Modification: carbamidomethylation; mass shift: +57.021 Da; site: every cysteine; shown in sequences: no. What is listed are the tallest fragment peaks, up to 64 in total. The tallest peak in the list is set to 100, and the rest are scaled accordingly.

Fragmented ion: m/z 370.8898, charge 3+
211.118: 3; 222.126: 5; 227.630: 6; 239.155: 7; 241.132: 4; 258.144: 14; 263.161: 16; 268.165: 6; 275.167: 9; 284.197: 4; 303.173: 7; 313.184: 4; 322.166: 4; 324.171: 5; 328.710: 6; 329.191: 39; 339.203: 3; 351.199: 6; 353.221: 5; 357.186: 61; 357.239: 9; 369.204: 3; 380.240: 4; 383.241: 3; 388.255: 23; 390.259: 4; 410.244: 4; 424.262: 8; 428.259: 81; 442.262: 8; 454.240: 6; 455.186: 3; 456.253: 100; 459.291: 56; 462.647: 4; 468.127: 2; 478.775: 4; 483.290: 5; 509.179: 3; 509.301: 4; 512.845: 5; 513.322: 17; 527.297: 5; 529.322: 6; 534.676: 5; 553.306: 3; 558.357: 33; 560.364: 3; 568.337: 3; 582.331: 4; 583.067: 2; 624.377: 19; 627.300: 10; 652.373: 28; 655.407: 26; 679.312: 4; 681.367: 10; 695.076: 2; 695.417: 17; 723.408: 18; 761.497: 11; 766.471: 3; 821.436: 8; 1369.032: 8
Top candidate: AREVPVAIQK (confident)
Mods: none
Molecular formula: C49H87N15O14
Mass error: -7.3 ppm
Bonds covered: 7 of 9
Residues whose order the peaks leave open: A1-R2, Q9-K10
Annotated peaks: 211.118 [b2-NH3], 258.144 [y2-NH3], 268.165 [int PVA], 275.167 [y2], 284.197 [int VAI], 313.184 [int AIQ], 329.191 [a3], 357.186 [b3], 388.255 [y3], 428.259 [a4], 442.262 [y8²⁺], 456.253 [b4], 459.291 [y4], 509.301 [int PVAIQ], 553.306 [b5], 558.357 [y5], 624.377 [a6], 652.373 [b6], 655.407 [y6], 695.417 [a7], 723.408 [b7]

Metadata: Digestion of the proteins employed trypsin. Instrument | timsTOF Pro.